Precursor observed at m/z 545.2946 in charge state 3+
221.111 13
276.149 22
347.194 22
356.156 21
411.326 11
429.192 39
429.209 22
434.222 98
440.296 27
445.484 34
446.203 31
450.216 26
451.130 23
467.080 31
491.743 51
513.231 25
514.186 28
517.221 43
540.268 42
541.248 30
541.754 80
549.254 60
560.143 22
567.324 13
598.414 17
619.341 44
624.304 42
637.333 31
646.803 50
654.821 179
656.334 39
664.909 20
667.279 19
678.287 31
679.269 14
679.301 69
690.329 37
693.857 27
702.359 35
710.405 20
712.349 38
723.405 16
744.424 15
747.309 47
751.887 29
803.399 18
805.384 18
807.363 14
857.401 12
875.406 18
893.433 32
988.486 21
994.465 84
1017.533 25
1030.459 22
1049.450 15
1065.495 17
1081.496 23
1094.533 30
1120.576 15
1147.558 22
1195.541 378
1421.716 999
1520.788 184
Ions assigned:
347.194  y3
434.222  y4
549.254  y5
678.287  y6
893.433  y8
994.465  y9
1081.496  y10
541.248  y10(2+)
1195.541  y11
654.821  y12(2+)
1421.716  y13
1520.788  y14
875.406  y8-H2O
702.359  y13-H2O(2+)
751.887  y14-H2O(2+)
Peptide: LVLLNSTSKEDSAEK (prob. 0.99)
Molecular formula: C69H120N18O27; Precursor mass error: +3.0 ppm; Share of listed intensity explained: 61%; Bonds covered: 11 of 14; Protein: Alpha/beta hydrolase (BKM63_04630, A0A1J7BXZ6); Species: Flavobacterium johnsoniae; Stretches of unproven order: S8-K9, A13-K15

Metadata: Source species: Flavobacterium johnsoniae. Proteolysis was carried out with trypsin. The peptides were measured on timsTOF Pro.